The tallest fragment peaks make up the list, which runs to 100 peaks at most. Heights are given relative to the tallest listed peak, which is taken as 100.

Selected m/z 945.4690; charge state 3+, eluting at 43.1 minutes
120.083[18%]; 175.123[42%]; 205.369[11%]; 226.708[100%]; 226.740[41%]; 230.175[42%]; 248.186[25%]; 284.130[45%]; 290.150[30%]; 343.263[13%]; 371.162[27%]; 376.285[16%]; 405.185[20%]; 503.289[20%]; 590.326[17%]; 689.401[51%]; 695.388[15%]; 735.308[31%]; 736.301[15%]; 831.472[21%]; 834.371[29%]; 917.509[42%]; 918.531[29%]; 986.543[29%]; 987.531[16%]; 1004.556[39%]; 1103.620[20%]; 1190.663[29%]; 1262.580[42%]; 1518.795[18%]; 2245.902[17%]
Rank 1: [TMT6plex]-LC[Carbamidomethyl]SVLDSVSPADVGLEEVSQDDDR, 99%
PTMs: a TMT 6/10/11-plex tag on the N-terminus and carbamidomethylation on C2
Formula: C114[13C]4H193N30[15N]O47S
Precursor error: +12.7 ppm
Intensity explained: 66%
Cleavages seen: 14 of 23
Protein: Plant cysteine oxidase 3 (PCO3, Q1G3U6)
Protein's organism: Arabidopsis thaliana
Annotation: y1 = 175.123; y2 = 290.150; y3 = 405.185; y6 = 735.308; y7 = 834.371; y11 = 1262.580; b1 = 343.263; b2 = 503.289; b3 = 590.326; b4 = 689.401; b6 = 917.509; b7 = 1004.556; b8 = 1103.620; b9 = 1190.663; b7-H2O = 986.543; internal-PAD = 284.130; internal-SPAD = 371.162; cleaved tag = 230.175; y6 isotope = 736.301; b7-H2O isotope = 987.531

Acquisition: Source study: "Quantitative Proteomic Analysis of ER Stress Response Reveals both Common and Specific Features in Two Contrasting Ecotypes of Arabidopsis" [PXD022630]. Taxon: Arabidopsis thaliana. Conditions of this sample: material: whole seedlings. The digestion used trypsin. MS instrument: Q Exactive | fragmentation: HCD.